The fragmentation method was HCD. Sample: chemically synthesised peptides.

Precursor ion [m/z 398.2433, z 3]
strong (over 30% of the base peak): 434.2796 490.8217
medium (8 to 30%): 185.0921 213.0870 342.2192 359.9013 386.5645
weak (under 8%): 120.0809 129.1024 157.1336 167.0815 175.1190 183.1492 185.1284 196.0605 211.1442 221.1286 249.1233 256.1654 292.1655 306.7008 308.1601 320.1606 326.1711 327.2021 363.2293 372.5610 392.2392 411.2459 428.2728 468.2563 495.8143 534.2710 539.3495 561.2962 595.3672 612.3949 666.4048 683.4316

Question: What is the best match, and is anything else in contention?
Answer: DPLALAALPRR 0.99

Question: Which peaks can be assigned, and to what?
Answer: 434.2796 is y8^2+; 490.8217 is y9^2+; 359.9013 is y10^3+; 185.0921 is a2; 342.2192 is y6^2+; 213.0870 is b2; 326.1711 is b3; 428.2728 is y3; 539.3495 is y10^2+; 185.1284 is LA internal; 175.1190 is y1; 183.1492 is PL-28 internal; 157.1336 is LA-28 internal; 306.7008 is y5^2+; 211.1442 is PL internal; 308.1601 is b3-18; 256.1654 is ALA internal; 683.4316 is y6; 411.2459 is y3-17; 666.4048 is y6-17; 595.3672 is y5-17; 612.3949 is y5; 327.2021 is ALAA internal; 392.2392 is parent-18^3+